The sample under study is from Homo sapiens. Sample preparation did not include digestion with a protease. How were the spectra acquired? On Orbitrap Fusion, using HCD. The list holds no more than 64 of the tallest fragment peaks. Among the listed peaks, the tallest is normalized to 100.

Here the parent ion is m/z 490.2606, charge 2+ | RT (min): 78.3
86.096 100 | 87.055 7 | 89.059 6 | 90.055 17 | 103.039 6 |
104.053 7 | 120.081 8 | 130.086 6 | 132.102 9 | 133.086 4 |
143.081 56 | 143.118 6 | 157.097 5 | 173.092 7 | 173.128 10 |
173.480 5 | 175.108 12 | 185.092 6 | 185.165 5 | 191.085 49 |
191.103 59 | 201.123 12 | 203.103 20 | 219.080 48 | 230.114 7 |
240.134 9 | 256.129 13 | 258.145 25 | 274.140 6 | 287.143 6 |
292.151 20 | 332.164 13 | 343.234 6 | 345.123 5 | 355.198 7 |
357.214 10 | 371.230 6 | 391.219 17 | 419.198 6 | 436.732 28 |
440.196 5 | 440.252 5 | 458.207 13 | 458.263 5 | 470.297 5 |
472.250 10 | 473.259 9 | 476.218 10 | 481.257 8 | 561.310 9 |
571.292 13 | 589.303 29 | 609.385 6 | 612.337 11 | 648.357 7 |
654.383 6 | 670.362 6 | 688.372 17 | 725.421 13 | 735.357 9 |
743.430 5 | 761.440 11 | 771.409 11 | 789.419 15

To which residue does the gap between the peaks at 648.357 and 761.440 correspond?
The residue mass of leucine or isoleucine (L/I) is 113.084, which matches the gap of 113.083.

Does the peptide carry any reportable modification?
No, none.

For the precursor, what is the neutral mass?
M = (m/z − 1.00728) × 2 = 978.507 Da.

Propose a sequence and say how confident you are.
SMISGLVTTA (high)

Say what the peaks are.
86.096 (immonium L/I); 90.055 (y1); 104.053 (immonium M); 173.092 (y2-H2O); 173.128 (int. IS-CO); 175.108 (int. TT-CO); 185.092 (int. TT-H2O); 191.085 (a2); 191.103 (y2); 201.123 (int. IS); 203.103 (int. TT); 219.080 (b2); 240.134 (int. ISG-H2O); 258.145 (int. ISG); 274.140 (y3-H2O); 292.151 (y3); 332.164 (b3); 357.214 (int. SGLV); 371.230 (int. ISGL); 391.219 (y4); 419.198 (b4); 458.207 (b5-H2O); 476.218 (b5); 481.257 (prec-H2O 2+); 561.310 (a6); 571.292 (b6-H2O); 589.303 (b6); 648.357 (y7); 670.362 (b7-H2O); 688.372 (b7); 743.430 (y8-H2O); 761.440 (y8); 771.409 (b8-H2O); 789.419 (b8)